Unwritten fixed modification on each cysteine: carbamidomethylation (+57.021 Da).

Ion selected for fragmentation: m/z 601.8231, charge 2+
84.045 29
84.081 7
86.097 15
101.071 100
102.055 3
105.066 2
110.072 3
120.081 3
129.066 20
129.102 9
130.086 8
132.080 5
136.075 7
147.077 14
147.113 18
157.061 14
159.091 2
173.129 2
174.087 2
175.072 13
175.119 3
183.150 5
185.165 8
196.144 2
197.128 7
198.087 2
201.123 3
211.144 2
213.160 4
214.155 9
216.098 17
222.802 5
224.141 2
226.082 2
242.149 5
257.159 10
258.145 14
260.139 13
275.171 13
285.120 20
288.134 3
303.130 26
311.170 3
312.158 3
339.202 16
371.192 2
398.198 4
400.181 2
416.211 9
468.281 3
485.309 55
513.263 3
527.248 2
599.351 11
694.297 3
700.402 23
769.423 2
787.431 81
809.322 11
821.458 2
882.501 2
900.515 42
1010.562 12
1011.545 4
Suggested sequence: SSQLSTNPLQK - firm
Molecular formula: C50H87N15O19
Theoretical neutral mass: 1201.6303 Da
Intensity explained: 83%
Cleavages seen: 8 of 10
Source protein: Frequency clock protein (BJF96_g4188, A0AA44WK64)
Measured neutral mass: 1201.632 Da
Cleavage: one end was not made by the enzyme
Matched peaks: 147.113 (y1); 275.171 (y2); 485.309 (y4); 599.351 (y5); 700.402 (y6); 787.431 (y7); 900.515 (y8); 175.072 (b2); 303.130 (b3); 416.211 (b4); 129.102 (y1-H2O); 130.086 (y1-NH3); 257.159 (y2-H2O); 258.145 (y2-NH3); 468.281 (y4-NH3); 769.423 (y7-H2O); 882.501 (y8-H2O); 1010.562 (y9-H2O); 1011.545 (y9-NH3); 157.061 (b2-H2O); 285.120 (b3-H2O); 147.077 (a2); 173.129 (internal-LS-CO); 183.150 (internal-PL-CO); 198.087 (internal-SQ-H2O); 201.123 (internal-LS); 211.144 (internal-PL); 214.155 (internal-QL-CO); 216.098 (internal-SQ); 242.149 (internal-QL); 339.202 (internal-PLQ); 400.181 (internal-STNP); 84.045 (imm Q-NH3); 84.081 (imm K-NH3); 86.097 (imm L/I); 101.071 (imm Q)

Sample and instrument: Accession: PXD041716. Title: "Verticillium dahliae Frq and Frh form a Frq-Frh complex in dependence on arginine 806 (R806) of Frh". Sample source (organism): Verticillium dahliae JR2. The sample: strain: JR2; material: mycelium; medium: simulated xylem medium; time: 2 days; extract: GFP pull-down eluate. Cleaved with trypsin. Spectra were acquired on Q Exactive HF. These are deconvoluted peaks, so an ion of higher charge, the precursor included, can appear at its 1+ m/z.